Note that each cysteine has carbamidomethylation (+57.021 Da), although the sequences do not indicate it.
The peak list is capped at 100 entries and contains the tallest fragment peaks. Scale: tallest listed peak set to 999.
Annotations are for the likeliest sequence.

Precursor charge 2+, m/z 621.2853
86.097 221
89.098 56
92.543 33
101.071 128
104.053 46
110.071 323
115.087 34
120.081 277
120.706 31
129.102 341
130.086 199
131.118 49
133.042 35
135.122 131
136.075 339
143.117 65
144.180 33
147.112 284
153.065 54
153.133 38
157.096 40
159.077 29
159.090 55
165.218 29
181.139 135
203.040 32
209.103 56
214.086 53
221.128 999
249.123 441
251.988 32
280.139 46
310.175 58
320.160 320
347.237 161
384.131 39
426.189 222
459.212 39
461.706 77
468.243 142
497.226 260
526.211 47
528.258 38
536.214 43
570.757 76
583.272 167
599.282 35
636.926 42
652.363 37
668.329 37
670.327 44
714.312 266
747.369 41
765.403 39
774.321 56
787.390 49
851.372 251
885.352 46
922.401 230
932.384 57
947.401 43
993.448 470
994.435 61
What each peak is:
104.05: Imm-M
110.07: Imm-H
120.08: Imm-F
129.10: y1-H2O
130.09: y1-NH3
136.08: Imm-Y
147.11: y1
159.08: int GT
209.10: int AH
221.13: a2
249.12: b2
280.14: int AAH
310.18: y2
320.16: b3
384.13: int HMD
426.19: y7^2
461.71: y8^2
468.24: y4
497.23: y9^2
528.26: b5
570.76: y10^2
583.27: y5
714.31: y6
774.32: b7
851.37: y7
922.40: y8
932.38: b9
993.45: y9
Candidates, best first:
  TFAAHMDGTYK (99%)
Formula: C55H80N14O17S
Theoretical neutral mass: 1240.5547 Da
Explained intensity: 75%
Protein match: Transmembrane emp24 domain-containing protein 2 (TMED2, Q15363)
Position in protein: 81-91
Protein's organism: Homo sapiens
Measured neutral mass: 1240.556 Da

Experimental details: The sample material stems from Homo sapiens. Sample conditions: strain: HCA2-hTert; material: primary fibroblasts; genotype: ATG7 knockout; treatment: heavy SILAC labeling (13C6 Arg, 13C6 Lys); time: 4 days of labeling; medium: SILAC MEM with 15% dialyzed FBS; setting: confluent quiescent culture. Fragmentation = HCD.